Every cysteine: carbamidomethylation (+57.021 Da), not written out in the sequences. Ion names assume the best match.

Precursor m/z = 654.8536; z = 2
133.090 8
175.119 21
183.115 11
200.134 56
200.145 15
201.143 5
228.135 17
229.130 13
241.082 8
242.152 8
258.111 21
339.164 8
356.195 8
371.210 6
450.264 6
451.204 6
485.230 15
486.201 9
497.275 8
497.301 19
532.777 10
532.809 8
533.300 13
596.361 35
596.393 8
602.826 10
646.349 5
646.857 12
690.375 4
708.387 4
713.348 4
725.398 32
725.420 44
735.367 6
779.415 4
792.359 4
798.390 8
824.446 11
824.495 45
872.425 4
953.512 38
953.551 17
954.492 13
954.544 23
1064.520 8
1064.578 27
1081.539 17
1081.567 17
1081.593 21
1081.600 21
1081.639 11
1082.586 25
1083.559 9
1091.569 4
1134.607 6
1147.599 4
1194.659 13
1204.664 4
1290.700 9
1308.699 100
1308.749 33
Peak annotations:
y1	175.119
y4	497.301
y5	596.361
y6	725.398
y8	953.512
y9	1081.567
y10	1194.659
b2	228.135
b3	356.195
b4	485.230
b6	713.348
b10	1134.607
y6-NH3	708.387
y9-NH3++	532.777
b3-NH3	339.164
p-NH3++	646.349
p	1308.699
Assignment: NIQEVEVGHKR 99%
Calculated mass: 1307.6946 Da; Precursor mass error: -1.5 ppm; Intensity explained: 37%; Backbone bonds with an ion: 8 of 10; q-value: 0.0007; Protein: Phosphoglycerate kinase (pgk, A0ABD7CDI2); Position in protein: 13-23; Taxon: Helicobacter pylori

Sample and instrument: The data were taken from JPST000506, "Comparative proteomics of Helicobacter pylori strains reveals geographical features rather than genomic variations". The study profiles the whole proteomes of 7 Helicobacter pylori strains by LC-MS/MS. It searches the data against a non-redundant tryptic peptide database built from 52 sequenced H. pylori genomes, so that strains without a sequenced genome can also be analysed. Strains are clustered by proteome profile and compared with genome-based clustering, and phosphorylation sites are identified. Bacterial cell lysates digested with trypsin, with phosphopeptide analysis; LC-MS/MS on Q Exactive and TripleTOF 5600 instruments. The protease used was trypsin.